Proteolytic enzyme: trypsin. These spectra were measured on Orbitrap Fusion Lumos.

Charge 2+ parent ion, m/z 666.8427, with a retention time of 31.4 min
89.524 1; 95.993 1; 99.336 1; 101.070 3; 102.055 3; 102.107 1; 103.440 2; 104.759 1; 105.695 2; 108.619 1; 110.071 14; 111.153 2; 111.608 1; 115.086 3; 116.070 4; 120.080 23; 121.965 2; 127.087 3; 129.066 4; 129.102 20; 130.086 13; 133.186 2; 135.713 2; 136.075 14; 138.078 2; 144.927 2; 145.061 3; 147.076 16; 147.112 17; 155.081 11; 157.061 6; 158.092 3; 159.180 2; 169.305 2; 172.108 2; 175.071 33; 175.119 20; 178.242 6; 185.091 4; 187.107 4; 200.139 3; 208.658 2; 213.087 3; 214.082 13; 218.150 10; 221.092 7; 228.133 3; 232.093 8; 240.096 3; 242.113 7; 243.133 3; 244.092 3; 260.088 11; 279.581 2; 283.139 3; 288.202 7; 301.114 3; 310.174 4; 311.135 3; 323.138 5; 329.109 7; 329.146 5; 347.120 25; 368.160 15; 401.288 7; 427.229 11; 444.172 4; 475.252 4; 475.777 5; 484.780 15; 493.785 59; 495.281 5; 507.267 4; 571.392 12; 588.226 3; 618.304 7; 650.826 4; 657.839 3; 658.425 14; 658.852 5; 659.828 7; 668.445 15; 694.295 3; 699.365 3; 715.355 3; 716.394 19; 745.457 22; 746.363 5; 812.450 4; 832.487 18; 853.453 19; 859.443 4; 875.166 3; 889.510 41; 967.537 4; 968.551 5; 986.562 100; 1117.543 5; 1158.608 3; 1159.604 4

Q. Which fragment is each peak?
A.
mz,ion
175.119,y(1)
288.202,y(2)
401.288,y(3)
571.392,y(5)
658.425,y(6)
745.457,y(7)
832.487,y(8)
889.510,y(9)
986.562,y(10)
493.785,y(10)++
1158.608,y(12)
175.071,b(2)
232.093,b(3)
347.120,b(4)
444.172,b(5)
588.226,b(7)
158.092,y(1)-NH3
968.551,y(10)-H2O
484.780,y(10)-H2O++
157.061,b(2)-H2O
214.082,b(3)-H2O
329.109,b(4)-H2O
147.076,a(2)
657.839,parent-H2O++
127.087,internal PG-CO
145.061,internal SG
155.081,internal PG
185.091,internal DP-CO
213.087,internal DP
242.113,internal PGS
260.088,internal SGD
329.146,internal PGSS
1159.604,y(12) isotope

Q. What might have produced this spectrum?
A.
- SSGDPGSSSGILIR	99%

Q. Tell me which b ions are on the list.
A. b2, b3, b4, b5 and b7.